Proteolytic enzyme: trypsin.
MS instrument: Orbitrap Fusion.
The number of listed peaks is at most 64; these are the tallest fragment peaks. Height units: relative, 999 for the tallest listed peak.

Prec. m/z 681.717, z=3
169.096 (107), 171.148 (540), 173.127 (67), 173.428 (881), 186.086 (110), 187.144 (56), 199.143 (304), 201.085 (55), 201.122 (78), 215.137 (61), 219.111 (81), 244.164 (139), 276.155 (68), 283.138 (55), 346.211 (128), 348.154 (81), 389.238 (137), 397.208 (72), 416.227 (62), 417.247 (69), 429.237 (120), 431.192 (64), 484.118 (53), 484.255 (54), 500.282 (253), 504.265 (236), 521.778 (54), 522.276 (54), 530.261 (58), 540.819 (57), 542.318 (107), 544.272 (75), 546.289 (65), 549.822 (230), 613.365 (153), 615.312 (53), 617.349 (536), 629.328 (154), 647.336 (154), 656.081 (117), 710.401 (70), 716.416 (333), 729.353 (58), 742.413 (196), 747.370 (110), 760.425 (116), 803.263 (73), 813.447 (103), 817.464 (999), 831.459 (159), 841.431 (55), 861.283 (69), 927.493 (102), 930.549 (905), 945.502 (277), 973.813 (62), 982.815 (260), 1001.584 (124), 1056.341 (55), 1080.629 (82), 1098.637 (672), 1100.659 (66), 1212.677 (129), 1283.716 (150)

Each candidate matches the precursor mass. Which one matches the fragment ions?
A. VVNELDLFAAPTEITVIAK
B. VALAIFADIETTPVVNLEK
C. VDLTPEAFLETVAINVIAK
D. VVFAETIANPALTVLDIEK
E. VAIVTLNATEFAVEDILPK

D, VVFAETIANPALTVLDIEK. Matching the b and y ions to the spectrum gives 1 for A, 2 for B, 1 for C, 20 for D and 1 for E.

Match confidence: high, 99%
Matched peaks:
* 817.464 = y7
* 930.549 = y8
* 1098.637 = y10
* 171.148 = a2
* 617.349 = y5
* 716.416 = y6
* 199.143 = b2
* 945.502 = b9
* 504.265 = y4
* 549.822 = y10(2+)
* 742.413 = b7-H2O
* 831.459 = b8
* 647.336 = b6
* 629.328 = b6-H2O
* 1283.716 = y12
* 389.238 = y3
* 1212.677 = y11
* 346.211 = b3
* 1001.584 = y9
* 760.425 = b7
* 186.086 = internal AN
* 169.096 = internal PA
* 813.447 = b8-H2O
* 927.493 = b9-H2O
* 1080.629 = y10-H2O
* 219.111 = internal FA
* 348.154 = internal FAE
* 201.122 = internal TV
* 417.247 = b4
* 276.155 = y2
* 173.127 = internal TV-CO
* 546.289 = b5
* 215.137 = internal TI
* 540.819 = y10-H2O(2+)
* 187.144 = internal TI-CO
* 283.138 = internal ANP
* 201.085 = internal AE